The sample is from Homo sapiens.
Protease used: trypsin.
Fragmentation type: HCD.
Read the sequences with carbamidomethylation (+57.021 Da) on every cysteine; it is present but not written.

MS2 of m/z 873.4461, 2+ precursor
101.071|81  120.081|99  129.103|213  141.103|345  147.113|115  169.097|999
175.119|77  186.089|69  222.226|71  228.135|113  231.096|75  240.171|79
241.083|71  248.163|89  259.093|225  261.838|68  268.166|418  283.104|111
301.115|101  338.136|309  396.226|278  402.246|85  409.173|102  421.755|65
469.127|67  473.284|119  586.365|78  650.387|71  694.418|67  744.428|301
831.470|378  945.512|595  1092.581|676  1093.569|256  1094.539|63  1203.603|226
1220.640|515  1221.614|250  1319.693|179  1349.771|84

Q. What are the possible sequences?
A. EEPAVQFNSGTLALNR
Conf.: almost certain
Lower-ranked matches: none

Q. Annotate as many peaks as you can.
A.
169.10	PA internal
1092.58	y10
945.51	y9
1220.64	y11
268.17	PAV internal
831.47	y8
141.10	PA-CO internal
338.14	b3-H2O
396.23	PAVQ internal
1203.60	y11-NH3
259.09	b2
473.28	y4
228.14	VQ internal
409.17	b4-H2O
120.08	F immonium
402.25	y3
101.07	Q immonium
586.37	y5
175.12	y1
231.10	a2
241.08	b2-H2O